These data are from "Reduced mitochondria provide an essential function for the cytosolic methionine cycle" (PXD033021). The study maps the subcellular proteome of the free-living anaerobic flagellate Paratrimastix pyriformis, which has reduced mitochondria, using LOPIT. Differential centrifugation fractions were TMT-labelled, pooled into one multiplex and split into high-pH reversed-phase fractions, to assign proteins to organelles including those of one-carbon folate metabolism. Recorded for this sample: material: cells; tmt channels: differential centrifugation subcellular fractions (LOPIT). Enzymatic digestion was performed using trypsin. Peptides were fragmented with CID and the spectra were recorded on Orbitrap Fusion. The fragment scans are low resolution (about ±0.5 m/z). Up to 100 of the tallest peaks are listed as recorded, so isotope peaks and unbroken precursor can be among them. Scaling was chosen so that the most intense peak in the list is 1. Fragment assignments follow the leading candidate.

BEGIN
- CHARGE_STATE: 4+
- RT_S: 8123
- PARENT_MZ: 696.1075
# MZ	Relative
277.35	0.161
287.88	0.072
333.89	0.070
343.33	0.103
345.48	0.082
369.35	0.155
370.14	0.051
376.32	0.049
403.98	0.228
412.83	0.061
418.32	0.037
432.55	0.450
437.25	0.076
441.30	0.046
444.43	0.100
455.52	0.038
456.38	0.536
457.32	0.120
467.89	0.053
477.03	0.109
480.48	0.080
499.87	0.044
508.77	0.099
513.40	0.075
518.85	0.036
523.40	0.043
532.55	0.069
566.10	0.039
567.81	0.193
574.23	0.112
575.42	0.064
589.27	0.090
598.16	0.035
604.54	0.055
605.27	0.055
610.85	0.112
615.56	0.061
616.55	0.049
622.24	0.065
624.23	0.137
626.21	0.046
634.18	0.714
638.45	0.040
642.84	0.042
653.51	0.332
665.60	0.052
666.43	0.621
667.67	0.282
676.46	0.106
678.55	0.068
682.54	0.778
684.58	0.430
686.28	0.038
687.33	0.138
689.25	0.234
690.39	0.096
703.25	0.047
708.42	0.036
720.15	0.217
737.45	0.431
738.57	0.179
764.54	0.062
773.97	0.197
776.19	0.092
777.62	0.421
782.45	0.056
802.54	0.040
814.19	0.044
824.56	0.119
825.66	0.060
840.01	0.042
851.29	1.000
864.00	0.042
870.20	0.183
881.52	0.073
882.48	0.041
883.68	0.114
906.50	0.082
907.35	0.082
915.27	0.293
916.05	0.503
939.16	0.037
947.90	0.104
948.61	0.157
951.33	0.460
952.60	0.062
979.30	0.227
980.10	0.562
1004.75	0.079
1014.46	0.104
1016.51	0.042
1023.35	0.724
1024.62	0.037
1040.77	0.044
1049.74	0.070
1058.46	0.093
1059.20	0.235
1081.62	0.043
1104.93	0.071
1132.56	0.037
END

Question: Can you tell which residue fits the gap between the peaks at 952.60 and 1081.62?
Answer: The separation is 129.02, consistent with glutamate (E) at residue mass 129.04.

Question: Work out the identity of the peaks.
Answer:
- y3, 437.25
- y4, 574.23
- y5, 703.25
- y7²⁺, 444.43
- y8, 1016.51
- y8²⁺, 508.77
- y11²⁺, 684.58
- y12²⁺, 720.15
- y13²⁺, 777.62
- y14²⁺, 851.29
- y14³⁺, 567.81
- y15²⁺, 915.27
- y15³⁺, 610.85
- y16²⁺, 951.33
- y17²⁺, 979.30
- y17³⁺, 653.51
- y18²⁺, 1023.35
- y18³⁺, 682.54
- y19²⁺, 1058.46
- b1, 343.33
- b2, 456.38
- b4, 666.43
- b5, 737.45
- b6, 824.56
- b7, 881.52
- b8, 952.60
- b9, 1081.62
- b15²⁺, 883.68
- b16²⁺, 947.90
- y15-H2O²⁺, 906.50
- y21³⁺ or b13²⁺, 776.19
- b2+i, 457.32
- b5+i, 738.57
- b6+i, 825.66
- b7+i, 882.48

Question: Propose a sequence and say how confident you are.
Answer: [TMT6plex]-IIPLASGAEFDAHVDELAEHFDR [confident, 99%]

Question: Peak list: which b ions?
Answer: b1, b2, b4, b5, b6, b7, b8, b9, b15 and b16.

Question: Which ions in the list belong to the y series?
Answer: y3, y4, y5, y7, y8, y11, y12, y13, y14, y15, y16, y17, y18 and y19.

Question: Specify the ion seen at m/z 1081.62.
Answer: The annotation at m/z 1081.62 is b9, which stands for the first 9 residues (IIPLASGAE), charge 1+.

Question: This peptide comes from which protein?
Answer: Ufm1-specific protease 2 (PAPYR_4349, A0ABQ8USA4), residues 539 to 561.